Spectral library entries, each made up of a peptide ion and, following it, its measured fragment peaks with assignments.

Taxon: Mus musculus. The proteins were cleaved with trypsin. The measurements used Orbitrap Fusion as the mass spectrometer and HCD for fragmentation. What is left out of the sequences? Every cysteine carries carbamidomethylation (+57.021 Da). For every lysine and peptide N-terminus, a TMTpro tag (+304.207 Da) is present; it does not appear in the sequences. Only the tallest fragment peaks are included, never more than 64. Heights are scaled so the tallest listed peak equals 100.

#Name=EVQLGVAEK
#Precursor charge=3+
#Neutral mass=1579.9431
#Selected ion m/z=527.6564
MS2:
101.0715 ... 8 <imm Q>
136.0764 ... 3
143.1187 ... 3 <internal LG-CO>
157.0980 ... 6 <internal GV>
171.1138 ... 5 <internal LG>
173.0929 ... 9 <internal AE-CO>
173.5018 ... 12
201.0879 ... 6 <internal AE>
228.1354 ... 4 <internal VQ>
230.1716 ... 9
233.1816 ... 5
267.1679 ... 5
281.6817 ... 6 <y_2-H2O++>
305.2171 ... 12 <cleaved tag>
331.1982 ... 22
387.7408 ... 11
388.2907 ... 5
406.2657 ... 4 <a_1+>
416.2518 ... 9
433.2584 ... 4
434.2605 ... 35 <b_1+>
436.2574 ... 3
450.3206 ... 3
451.3237 ... 60 <y_1+>
491.2975 ... 4
505.3348 ... 5 <a_2+>
508.3440 ... 3
533.3297 ... 46 <b_2+>
550.3560 ... 11
562.3562 ... 9 <y_2-H2O+>
564.4087 ... 3
579.3640 ... 3
580.3669 ... 36 <y_2+>
590.3514 ... 4
615.3823 ... 3
633.3938 ... 11 <a_3+>
643.3787 ... 4 <b_3-H2O+>
650.4026 ... 4
651.4045 ... 56 <y_3+>
660.3864 ... 7
661.3888 ... 100 <b_3+>
689.4220 ... 3
709.4462 ... 5
709.9424 ... 9
711.9485 ... 6
712.4476 ... 6
746.4764 ... 4 <a_4+>
750.4761 ... 5 <y_4+>
760.4582 ... 5
774.4737 ... 15 <b_4+>
807.4950 ... 9 <y_5+>
814.4678 ... 5 <b_5-NH3+>
830.4953 ... 5
831.4952 ... 74 <b_5+>
893.5579 ... 6
894.5610 ... 6
899.5766 ... 3
930.5630 ... 4 <b_6+>
1255.7471 ... 4
1257.7440 ... 6
1259.7405 ... 4
1265.7596 ... 3
1267.7676 ... 3
1268.7727 ... 6
Match confidence: 0.99